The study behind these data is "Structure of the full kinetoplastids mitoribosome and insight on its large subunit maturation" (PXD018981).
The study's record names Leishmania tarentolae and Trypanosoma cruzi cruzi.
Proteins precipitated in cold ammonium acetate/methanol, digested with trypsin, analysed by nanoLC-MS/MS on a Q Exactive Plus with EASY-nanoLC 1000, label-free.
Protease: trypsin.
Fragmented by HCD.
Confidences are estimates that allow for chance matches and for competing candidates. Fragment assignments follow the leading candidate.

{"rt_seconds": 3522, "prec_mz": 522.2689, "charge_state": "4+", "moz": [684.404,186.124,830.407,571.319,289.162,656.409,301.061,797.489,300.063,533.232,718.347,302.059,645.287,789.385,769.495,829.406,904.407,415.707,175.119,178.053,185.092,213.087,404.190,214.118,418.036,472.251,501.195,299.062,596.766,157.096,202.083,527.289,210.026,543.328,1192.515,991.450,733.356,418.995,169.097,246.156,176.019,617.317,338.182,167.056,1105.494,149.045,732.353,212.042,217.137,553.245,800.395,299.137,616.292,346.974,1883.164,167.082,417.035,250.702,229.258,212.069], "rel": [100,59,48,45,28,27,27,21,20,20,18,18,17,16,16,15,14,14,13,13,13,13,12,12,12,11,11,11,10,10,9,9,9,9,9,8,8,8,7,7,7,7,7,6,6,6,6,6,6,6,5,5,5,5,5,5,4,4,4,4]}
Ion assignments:
y1 +R: 175.119
y3 +GG: 289.162
y4 +D: 404.190
y5 +E: 533.232
y7 +GK: 718.347
y8 +A: 789.385
y9 +D: 904.407
y10 +S: 991.450
y11 +N: 1105.494
y11 2+: 553.245
y12 +S: 1192.515
y12 2+: 596.766
y13 2+ +P: 645.287
b4: 472.251
b5 +V: 571.319
b6 +L: 684.404
b7 +L: 797.489
a5: 543.328
a6: 656.409
a7: 769.495
PS-CO internal: 157.096
PS-H2O internal: 167.082
PS internal: 185.092
GK internal: 186.124
SN internal: 202.083
PSN internal: 299.137
PSNSD internal: 501.195
First choice: VRDTVLLPSNSDAGKEDGGR
Assignment confidence: very strong, 99%
Other contenders: -
Calculated mass: 2085.0451 Da
Mass error: +0.7 ppm
Share of listed intensity explained: 61%
Protein: Uncharacterized protein (LtaPh_2716000, A0A640KLB1)
Residues: 304-323
Order not shown by the fragments: V1-T4, G14-K15